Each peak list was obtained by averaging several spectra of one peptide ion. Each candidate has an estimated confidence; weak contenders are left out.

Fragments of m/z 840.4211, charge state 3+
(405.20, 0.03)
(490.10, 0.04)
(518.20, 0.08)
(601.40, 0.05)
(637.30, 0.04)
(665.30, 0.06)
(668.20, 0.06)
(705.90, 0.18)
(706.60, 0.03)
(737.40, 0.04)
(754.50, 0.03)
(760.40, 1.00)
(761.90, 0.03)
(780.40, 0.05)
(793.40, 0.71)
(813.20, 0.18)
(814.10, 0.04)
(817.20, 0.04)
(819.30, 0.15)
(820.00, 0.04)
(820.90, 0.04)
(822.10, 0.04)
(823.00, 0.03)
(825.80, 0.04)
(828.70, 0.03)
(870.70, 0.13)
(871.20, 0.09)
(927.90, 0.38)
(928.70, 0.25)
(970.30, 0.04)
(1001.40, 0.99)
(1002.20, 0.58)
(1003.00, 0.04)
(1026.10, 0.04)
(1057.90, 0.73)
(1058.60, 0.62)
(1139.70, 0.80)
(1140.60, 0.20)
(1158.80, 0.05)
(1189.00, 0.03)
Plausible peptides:
1. AAVYLM[Oxidation]DDPLAALDAHVSQEVFK, probability 90%
Modified residues: oxidation on M6
Formula: C113H175N27O36S
Protein match: ATP-binding cassette sub-family C member 6 (Abcc6, O88269)
Residues: 769-791
Organism: Rattus norvegicus
Order not shown by the fragments: P9-V17, S18-K23
Matched peaks: 405.20 (b4) | 518.20 (b5) | 665.30 (b6) | 668.20 (y18(3+)) | 705.90 (y19(3+)) | 737.40 (y6) | 760.40 (y20(3+)) | 780.40 (b7) | 793.40 (y21(3+)) | 813.20 (y15(2+)) | 819.30 (y7-17) | 870.70 (y16(2+)) | 927.90 (y17(2+)) | 1001.40 (y18(2+)) | 1057.90 (y19(2+)) | 1139.70 (y20(2+)) | 1189.00 (y21(2+))

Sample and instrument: In terms of species, the sample is from Rattus norvegicus. Fragmentation: CID. The fragment scans are low resolution (about ±0.5 m/z).